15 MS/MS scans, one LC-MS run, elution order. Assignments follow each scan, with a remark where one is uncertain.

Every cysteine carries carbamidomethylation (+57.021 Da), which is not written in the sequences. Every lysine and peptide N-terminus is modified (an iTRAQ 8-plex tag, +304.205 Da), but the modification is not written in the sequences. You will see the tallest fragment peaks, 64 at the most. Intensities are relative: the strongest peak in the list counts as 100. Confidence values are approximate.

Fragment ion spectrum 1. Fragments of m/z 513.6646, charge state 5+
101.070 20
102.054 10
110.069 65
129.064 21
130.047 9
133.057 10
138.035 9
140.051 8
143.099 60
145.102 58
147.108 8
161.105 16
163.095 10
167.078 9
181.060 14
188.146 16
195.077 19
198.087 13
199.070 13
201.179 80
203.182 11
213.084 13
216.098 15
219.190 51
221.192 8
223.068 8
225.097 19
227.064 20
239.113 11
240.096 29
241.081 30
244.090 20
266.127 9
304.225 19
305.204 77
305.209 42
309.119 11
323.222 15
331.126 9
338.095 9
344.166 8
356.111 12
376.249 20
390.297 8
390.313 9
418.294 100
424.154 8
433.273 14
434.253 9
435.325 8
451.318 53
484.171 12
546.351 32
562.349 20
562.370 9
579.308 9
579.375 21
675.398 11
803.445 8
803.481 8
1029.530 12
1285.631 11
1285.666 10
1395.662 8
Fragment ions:
imm Q 101.070
imm E 102.054
imm H 110.069
int. DQS 331.126
a1 390.297
b1 418.294
y1 451.318
b2 546.351
y2-NH3 562.349
y2 579.375
b3 675.398
b6-H2O 1029.530
y8-NH3 1285.631
Proposed peptides:
1. LQEEDQSQQQQDSHQK (90%)
Intensity explained: 28%
Order taken from the database: E4-H14

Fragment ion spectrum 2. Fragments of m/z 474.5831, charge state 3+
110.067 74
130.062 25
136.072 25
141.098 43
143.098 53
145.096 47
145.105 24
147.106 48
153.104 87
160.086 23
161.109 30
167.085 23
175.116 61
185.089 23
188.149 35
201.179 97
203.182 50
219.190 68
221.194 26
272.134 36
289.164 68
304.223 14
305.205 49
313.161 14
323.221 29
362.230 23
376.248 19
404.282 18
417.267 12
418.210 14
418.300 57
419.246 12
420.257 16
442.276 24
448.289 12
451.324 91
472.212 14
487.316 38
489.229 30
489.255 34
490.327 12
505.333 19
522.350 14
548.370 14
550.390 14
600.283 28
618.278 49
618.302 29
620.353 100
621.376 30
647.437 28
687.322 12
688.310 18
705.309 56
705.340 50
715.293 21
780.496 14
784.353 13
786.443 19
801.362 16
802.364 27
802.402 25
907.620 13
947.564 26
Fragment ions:
y1 175.116
y2-NH3 272.134
y2 289.164
y3 418.210
b1 418.300
y4-NH3 472.212
b2-H2O 487.316
b2 505.333
y5-H2O 600.283
y5 618.278
b3 620.353
y6 705.309
y7-H2O 784.353
b5-H2O 786.443
y7 802.364
Proposed peptides:
1. LSDPSEAENR (99%)
Intensity explained: 28%
Order taken from the database: E6-A7

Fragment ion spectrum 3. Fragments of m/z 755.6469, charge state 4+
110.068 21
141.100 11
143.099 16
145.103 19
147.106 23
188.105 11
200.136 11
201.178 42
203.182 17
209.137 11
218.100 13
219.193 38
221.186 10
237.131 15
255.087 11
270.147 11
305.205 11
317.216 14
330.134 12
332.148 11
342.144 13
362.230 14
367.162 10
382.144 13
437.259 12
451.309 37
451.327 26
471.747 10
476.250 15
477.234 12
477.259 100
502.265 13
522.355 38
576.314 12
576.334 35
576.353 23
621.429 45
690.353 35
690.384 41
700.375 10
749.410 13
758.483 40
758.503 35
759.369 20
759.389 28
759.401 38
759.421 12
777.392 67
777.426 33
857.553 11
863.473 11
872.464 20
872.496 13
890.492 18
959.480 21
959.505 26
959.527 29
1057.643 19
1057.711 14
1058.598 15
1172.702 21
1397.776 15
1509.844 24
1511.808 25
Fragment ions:
b1 362.230
b2 477.259
y2 522.355
b3 576.334
y3 621.429
b4 690.384
a5 749.410
y4 758.483
b5-H2O 759.389
b5 777.392
y20³⁺ 777.426
y5 857.553
y13-NH3²⁺ 863.473
b6-H2O 872.464
b6 890.492
b7-H2O 959.505
b8-H2O 1058.598
y10-NH3 1397.776
y11-H2O 1509.844
Proposed peptides:
1. GDVNSISVGSGTNIQDNSLVHVAK (90%)
Intensity explained: 42%
Protein's organism: Arachis hypogaea
Order taken from the database: S7-L19, A23-K24

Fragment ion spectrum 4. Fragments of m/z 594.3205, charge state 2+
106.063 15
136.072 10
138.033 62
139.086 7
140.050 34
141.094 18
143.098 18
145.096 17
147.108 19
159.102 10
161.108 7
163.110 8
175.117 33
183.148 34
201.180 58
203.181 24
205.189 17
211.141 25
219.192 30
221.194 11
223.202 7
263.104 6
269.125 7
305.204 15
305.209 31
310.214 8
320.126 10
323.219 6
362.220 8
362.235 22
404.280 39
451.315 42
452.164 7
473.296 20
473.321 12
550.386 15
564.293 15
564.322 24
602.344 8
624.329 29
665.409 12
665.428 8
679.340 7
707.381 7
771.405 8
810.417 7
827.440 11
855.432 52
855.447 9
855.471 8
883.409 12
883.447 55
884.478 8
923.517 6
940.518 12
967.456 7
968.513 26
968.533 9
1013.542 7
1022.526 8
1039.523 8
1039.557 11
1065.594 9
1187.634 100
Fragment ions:
y1 175.117
b1 362.235
y4 564.322
b3 624.329
y5 679.340
b4 771.405
b5 884.478
b6 1013.542
precursor 1187.634
Proposed peptides:
1. GFDFIER (90%)
Intensity explained: 20%
Order taken from the database: none

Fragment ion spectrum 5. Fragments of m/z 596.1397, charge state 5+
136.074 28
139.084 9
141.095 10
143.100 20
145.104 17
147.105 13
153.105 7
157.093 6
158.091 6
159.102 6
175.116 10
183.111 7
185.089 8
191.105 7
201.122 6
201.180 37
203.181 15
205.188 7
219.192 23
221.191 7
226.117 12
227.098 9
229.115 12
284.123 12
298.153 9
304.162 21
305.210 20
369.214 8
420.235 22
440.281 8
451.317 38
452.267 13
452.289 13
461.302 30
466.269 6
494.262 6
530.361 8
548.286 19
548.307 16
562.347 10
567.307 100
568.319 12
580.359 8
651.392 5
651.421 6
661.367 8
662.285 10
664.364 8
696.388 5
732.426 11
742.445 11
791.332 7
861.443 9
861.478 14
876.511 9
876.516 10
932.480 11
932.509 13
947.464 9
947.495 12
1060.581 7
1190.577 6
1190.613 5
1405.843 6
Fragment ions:
int. PEG 284.123
whole tag 305.210
y1 451.317
b1 452.289
int. PPEGI 494.262
y2-H2O 562.347
b2 567.307
y2 580.359
y3 651.392
b3 664.364
y5 876.511
b6 947.464
b7 1060.581
y7 1405.843
Proposed peptides:
1. FDPPEGIVLDPSPKPQAEK (99%)
Intensity explained: 30%
Order taken from the database: P4-G6, V8-S12, P13-K14, P15-Q16

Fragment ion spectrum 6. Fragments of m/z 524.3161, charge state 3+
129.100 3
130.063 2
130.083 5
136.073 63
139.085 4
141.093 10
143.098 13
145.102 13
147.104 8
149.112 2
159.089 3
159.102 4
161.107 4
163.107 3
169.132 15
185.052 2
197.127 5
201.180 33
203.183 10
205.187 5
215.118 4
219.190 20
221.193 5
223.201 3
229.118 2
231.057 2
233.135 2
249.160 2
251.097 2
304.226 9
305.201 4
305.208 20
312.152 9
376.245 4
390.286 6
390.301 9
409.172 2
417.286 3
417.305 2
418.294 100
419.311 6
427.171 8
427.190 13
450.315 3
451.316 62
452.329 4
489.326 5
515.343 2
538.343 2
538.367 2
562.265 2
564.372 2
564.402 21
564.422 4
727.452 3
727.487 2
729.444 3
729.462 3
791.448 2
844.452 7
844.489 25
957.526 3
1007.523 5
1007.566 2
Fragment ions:
imm Y 136.073
int. PV-CO 169.132
int. PV 197.127
int. PVD 312.152
a1 390.301
b1 418.294
y1 451.316
b2 515.343
y2 564.402
y3 727.452
b4 729.444
b5 844.452
y5 957.526
b6 1007.523
Proposed peptides:
1. LPVDDYLK (99%)
Intensity explained: 50%
Order taken from the database: none

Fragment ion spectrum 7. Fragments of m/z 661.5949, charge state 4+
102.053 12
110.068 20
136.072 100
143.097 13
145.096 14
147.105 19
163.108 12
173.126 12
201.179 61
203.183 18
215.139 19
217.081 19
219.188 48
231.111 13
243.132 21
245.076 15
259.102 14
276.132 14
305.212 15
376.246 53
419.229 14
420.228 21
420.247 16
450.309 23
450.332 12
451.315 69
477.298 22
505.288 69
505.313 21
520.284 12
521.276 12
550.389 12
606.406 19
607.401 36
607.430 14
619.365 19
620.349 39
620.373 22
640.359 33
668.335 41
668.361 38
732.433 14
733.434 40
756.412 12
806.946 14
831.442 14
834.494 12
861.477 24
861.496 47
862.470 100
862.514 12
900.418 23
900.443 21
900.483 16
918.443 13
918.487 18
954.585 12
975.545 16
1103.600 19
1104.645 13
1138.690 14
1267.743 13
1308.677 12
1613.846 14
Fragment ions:
whole tag 305.212
b1 376.246
a2 477.298
b2 505.288
y2 607.430
a3 640.359
b3 668.361
y10²⁺ 756.412
y11²⁺ 806.946
b5-H2O 900.443
b5 918.443
y5 954.585
y7 1138.690
y8 1267.743
Proposed peptides:
1. AEYYSITDEEALEAFKR (99%)
Intensity explained: 22%
Order taken from the database: Y4-S5, D8-E9, A11-L12, E13-F15, K16-R17

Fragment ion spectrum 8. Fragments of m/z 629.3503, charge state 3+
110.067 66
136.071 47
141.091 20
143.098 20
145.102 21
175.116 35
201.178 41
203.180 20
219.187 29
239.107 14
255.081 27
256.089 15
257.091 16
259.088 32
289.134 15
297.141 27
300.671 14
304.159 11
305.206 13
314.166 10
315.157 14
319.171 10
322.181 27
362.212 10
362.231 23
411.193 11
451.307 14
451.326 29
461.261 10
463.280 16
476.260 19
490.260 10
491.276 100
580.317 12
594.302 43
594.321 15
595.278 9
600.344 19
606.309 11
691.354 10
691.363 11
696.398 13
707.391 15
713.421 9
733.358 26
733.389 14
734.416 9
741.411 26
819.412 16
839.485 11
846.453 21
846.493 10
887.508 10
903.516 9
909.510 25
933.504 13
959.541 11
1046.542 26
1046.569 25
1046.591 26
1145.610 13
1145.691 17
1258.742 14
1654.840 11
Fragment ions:
y1 175.116
y2-NH3 289.134
b4-H2O²⁺ 362.212
b1 362.231
a2 463.280
y4 476.260
b2 491.276
a3 600.344
a4 713.421
y6 733.358
b11²⁺ 734.416
b4 741.411
y7 846.453
b6-H2O 909.510
y8 959.541
y9 1046.569
y11 1258.742
Proposed peptides:
1. GEHLVSLIQEGLMR (99%)
Intensity explained: 31%
Protein's organism: Arachis hypogaea
Order taken from the database: Q9-E10, L12-M13

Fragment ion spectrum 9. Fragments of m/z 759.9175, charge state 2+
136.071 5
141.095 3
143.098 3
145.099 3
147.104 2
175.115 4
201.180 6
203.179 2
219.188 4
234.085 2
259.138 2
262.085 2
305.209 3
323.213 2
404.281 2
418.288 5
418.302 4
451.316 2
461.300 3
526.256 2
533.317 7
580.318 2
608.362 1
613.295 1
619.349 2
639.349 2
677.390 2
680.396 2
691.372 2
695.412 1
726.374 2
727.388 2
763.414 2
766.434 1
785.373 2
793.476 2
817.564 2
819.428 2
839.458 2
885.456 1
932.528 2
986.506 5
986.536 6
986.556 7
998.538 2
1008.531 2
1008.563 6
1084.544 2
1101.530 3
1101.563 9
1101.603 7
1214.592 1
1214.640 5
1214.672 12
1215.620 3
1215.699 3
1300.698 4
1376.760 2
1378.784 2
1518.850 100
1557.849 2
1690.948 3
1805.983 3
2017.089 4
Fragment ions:
y2-NH3 259.138
b1 418.302
y4 526.256
b2 533.317
y5 639.349
b3 680.396
y6 726.374
b4 793.476
y7 839.458
y8 986.536
y9-NH3 1084.544
y9 1101.563
precursor 1518.850
Proposed peptides:
1. IDFLSLSYTR (90%)
Intensity explained: 47%
Order taken from the database: S7-R10

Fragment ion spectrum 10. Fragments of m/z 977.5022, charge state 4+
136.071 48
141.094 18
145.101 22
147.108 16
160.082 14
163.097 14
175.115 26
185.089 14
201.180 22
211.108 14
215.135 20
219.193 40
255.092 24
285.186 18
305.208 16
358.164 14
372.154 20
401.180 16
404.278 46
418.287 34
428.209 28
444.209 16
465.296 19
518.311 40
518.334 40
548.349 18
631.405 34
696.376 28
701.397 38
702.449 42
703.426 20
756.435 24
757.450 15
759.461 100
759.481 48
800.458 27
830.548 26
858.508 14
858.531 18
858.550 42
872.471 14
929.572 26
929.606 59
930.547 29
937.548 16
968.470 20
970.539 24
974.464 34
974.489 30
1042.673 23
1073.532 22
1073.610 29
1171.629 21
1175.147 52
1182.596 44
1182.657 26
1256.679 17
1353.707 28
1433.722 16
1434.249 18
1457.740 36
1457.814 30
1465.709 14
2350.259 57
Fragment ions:
y3-NH3 401.180
b1 404.278
b2 518.334
b3 631.405
y6 701.397
b4 702.449
b5 759.461
y7 800.458
b6 858.531
b7 929.572
b8 1042.673
y10 1171.629
y13 1457.740
Proposed peptides:
1. VNLAGVAIGDGATDPTTQILTHANTAYHVGLINER (90%)
Intensity explained: 26%
Protein's organism: Arachis hypogaea
Order taken from the database: G9-H22, A23-T25, A26-H28, G30-R35

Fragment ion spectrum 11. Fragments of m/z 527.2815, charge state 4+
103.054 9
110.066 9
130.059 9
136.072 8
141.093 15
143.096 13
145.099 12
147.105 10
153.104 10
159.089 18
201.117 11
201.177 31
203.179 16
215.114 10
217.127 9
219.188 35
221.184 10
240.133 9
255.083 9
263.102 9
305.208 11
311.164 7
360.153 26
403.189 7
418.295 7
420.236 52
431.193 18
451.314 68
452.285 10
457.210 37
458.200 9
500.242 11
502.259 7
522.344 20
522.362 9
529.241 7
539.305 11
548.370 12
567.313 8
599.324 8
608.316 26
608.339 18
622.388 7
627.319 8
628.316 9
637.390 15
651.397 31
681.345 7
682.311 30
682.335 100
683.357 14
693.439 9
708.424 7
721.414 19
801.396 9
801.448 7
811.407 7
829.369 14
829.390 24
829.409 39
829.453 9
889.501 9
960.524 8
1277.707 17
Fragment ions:
int. DFP 360.153
b1 420.236
int. PFDA 431.193
y1 451.314
int. DFPP 457.210
y2 522.362
a2 539.305
b2 567.313
int. PPFDAV 627.319
y3 651.397
b3 682.335
b4-H2O 811.407
b4 829.409
y9 1277.707
Proposed peptides:
1. DFDFPPFDAVEAK (99%)
Intensity explained: 41%
Protein's organism: Arachis hypogaea
Order taken from the database: P5-V10

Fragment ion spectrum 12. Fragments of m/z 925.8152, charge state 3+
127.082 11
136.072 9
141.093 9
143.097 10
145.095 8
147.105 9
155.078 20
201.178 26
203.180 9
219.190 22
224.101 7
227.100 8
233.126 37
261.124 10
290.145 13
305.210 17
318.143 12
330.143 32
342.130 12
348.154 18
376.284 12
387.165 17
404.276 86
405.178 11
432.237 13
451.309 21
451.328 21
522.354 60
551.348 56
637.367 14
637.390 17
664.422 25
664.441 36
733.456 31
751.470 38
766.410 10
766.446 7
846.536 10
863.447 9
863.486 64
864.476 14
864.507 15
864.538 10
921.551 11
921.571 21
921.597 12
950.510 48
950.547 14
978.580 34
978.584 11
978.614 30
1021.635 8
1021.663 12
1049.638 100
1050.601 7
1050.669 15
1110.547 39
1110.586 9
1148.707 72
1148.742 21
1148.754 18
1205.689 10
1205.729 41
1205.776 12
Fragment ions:
int. PY 261.124
int. GPY 318.143
int. PYS-H2O 330.143
int. PED 342.130
int. PYS 348.154
a1 376.284
b1 404.276
int. GPYS 405.178
y5²⁺ 432.237
y2 522.354
b2 551.348
y3 637.390
b3 664.441
b4-H2O 733.456
b4 751.470
y4 766.410
b5-H2O 846.536
y5 863.486
b5 864.538
b6 921.571
y6 950.510
b7 978.584
a8 1021.635
b8 1049.638
y7 1110.547
b9 1148.707
b10 1205.729
Proposed peptides:
1. VFLSLGGAVGPYSLCSPEDAK (99%)
Intensity explained: 61%
Protein's organism: Arachis hypogaea
Order taken from the database: P11-L14, A20-K21

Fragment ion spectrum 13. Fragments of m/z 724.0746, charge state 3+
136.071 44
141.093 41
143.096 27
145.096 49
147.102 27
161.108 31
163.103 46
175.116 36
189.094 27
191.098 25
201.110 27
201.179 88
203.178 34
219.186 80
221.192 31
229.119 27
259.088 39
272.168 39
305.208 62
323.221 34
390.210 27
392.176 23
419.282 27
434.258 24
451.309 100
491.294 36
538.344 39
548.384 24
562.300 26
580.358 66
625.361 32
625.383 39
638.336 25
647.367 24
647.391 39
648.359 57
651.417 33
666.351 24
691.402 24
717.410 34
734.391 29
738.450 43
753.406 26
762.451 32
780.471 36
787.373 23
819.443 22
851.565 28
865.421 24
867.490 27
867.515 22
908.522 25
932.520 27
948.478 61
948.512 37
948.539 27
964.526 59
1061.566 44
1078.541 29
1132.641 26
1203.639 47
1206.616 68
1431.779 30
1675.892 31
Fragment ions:
y2 538.344
y3 625.383
b3 647.367
b4 734.391
y11²⁺ 762.451
y5 851.565
y13-H2O²⁺ 867.490
b6 964.526
b7 1078.541
b8 1206.616
Proposed peptides:
1. NLDSMVNQILLSSK (98%)
Intensity explained: 16%
Order taken from the database: N1-D3, M5-V6, S13-K14

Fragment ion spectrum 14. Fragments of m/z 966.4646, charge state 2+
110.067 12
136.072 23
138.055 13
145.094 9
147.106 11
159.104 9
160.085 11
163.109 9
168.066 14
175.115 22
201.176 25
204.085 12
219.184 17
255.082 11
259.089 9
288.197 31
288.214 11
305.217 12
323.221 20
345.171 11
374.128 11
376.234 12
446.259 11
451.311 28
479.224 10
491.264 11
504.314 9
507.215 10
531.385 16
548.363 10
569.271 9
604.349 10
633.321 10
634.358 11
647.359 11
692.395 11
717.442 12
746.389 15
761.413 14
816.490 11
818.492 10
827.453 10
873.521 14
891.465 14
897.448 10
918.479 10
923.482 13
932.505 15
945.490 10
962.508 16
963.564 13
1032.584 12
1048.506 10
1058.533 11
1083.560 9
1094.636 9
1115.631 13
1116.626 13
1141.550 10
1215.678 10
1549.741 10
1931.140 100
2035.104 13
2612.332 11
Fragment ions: none
Proposed peptides: unassigned

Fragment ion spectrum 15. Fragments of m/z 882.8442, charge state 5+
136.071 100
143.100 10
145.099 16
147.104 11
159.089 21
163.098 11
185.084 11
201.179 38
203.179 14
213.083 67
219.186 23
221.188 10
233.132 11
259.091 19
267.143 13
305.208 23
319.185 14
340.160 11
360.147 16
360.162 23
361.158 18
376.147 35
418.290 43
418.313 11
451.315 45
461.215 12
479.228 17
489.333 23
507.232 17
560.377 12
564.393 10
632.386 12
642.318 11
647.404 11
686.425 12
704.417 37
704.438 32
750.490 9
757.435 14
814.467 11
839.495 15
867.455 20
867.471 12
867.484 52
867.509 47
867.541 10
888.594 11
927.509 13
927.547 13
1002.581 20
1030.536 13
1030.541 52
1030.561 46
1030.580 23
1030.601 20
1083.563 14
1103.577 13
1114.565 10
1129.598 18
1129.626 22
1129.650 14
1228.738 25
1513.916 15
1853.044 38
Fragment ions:
imm W 159.089
int. PQN 340.160
b1 418.290
y1 451.315
b2 489.333
b3 560.377
y2 564.393
b4 647.404
b5-H2O 686.425
b5 704.417
y3 750.490
y10²⁺ 757.435
y11²⁺ 814.467
a6 839.495
b6 867.484
b7 1030.561
b8 1129.626
y7-NH3 1129.650
y13 1853.044
Proposed peptides:
1. IAASGYYVVVPDFFYGEPYDPQNPNRPIGEWLK (90%)
Intensity explained: 32%
Order taken from the database: V9-D20, P21-Q22, P24-E30

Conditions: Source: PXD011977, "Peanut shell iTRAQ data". Sample source (organism): Arachis hypogaea. Sample details: run type: fraction series; material: shell; extract: high-pH reversed-phase peptide fraction; itraq channels: mixed treatment conditions. Proteolysis was carried out with trypsin. Instrument: TripleTOF 5600.